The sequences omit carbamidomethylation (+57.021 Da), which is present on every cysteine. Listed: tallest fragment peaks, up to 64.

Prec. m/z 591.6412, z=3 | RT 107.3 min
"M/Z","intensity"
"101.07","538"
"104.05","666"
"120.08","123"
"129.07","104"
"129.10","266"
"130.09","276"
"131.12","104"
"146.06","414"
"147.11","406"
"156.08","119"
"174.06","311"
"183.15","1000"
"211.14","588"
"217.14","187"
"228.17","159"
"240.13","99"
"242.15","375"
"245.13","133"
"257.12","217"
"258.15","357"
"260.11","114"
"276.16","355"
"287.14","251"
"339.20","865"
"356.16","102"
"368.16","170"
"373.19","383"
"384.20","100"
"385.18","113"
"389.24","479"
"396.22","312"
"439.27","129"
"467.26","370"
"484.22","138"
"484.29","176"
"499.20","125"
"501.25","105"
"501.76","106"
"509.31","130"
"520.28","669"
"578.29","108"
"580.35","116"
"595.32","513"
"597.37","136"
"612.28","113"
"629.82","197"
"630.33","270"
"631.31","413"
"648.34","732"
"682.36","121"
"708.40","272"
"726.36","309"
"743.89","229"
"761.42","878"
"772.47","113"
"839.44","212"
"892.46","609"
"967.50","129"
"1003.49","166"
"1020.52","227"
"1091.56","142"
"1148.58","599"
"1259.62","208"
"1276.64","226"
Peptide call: [Acetyl]-MLPLQGAQMLQMLEK
Match probability: 99%
Modified residues: acetylation on the N-terminus; Precursor mass error: -1.0 ppm; Bonds covered: 14 of 14; Protein match: Glycine N-acyltransferase (GLYAT, Q6IB77); Protein positions: 2-16; Organism: Homo sapiens
Matched peaks: 101.07: immonium Q, 104.05: immonium M, 129.07: internal-GA, 129.10: y1-H2O, 130.09: y1-NH3, 146.06: a1, 147.11: y1, 174.06: b1, 183.15: internal-LP-CO, 211.14: internal-LP, 217.14: internal-ML-CO, 242.15: internal-LQ, 245.13: internal-ML, 257.12: internal-QGA, 258.15: y2-H2O, 260.11: internal-QM, 276.16: y2, 287.14: b2, 339.20: internal-PLQ, 373.19: internal-QML, 384.20: b3, 385.18: internal-QGAQ, 389.24: y3, 396.22: internal-PLQG, 467.26: internal-PLQGA, 501.25: internal-QMLQ, 501.76: y8-H2O++, 520.28: y4, 595.32: internal-PLQGAQ, 629.82: y11-H2O++, 630.33: y5-H2O, 631.31: y5-NH3, 648.34: y5, 682.36: b6, 743.89: y13++, 761.42: y6, 892.46: y7, 1003.49: y8-NH3, 1020.52: y8, 1091.56: y9, 1148.58: y10, 1259.62: y11-NH3, 1276.64: y11

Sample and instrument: organism=Homo sapiens. Proteins were cut into peptides with trypsin. Fragmentation mode: HCD.